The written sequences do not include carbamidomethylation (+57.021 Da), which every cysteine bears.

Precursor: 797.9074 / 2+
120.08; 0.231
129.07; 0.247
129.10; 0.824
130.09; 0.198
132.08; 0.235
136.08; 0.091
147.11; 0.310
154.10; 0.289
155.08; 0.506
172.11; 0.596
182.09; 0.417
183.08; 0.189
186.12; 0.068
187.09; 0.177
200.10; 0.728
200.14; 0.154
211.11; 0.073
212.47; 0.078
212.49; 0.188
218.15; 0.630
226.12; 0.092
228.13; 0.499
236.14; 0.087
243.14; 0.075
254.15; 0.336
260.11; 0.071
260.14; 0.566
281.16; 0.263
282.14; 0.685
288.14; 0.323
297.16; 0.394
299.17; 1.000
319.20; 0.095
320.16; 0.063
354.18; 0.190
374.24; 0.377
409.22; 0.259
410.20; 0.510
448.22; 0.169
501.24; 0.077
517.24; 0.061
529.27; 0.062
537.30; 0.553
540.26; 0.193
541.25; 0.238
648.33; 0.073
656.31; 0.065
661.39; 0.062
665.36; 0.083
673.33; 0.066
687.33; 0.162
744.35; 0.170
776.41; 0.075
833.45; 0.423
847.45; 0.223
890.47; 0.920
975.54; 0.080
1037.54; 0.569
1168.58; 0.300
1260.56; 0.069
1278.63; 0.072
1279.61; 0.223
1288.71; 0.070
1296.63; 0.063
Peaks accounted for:
147.11,y1
218.15,y2
374.24,y4
537.30,y5
665.36,y6
833.45,y8
890.47,y9
1037.54,y10
1168.58,y11
1296.63,y12
200.10,b2
299.17,b3
129.10,y1-H2O
130.09,y1-NH3
200.14,y2-H2O
648.33,y6-NH3
1279.61,y12-NH3
182.09,b2-H2O
183.08,b2-NH3
281.16,b3-H2O
282.14,b3-NH3
409.22,b4-H2O
410.20,b4-NH3
540.26,b5-H2O
541.25,b5-NH3
687.33,b6-H2O
744.35,b7-H2O
172.11,a2
155.08,int GP
226.12,int GPA
228.13,int VQ
297.16,int PAQ
320.16,int YGV
354.18,int GPAQ
448.22,int QYGV
517.24,int PAQYG
120.08,F immonium
136.08,Y immonium
Proposed peptide: QAVQMFGPAQYGVAK
Assignment confidence: 0.99
Other possibilities: none in contention
Modified residues: none; Precursor mass error: +1.8 ppm; Share of listed intensity explained: 78%; Backbone bonds with an ion: 11 of 14; Neutral mass: 1593.800 Da

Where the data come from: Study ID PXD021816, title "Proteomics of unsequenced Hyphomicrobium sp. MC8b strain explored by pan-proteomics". Source organism: Hyphomicrobium sp. MC8b. The sample: strain: MC8b; material: cells; medium: mineral minimal medium; time: exponential phase; genome: PRJEB40967. Proteolysis was carried out with trypsin. The mass spectrometer used for acquisition was Q Exactive HF.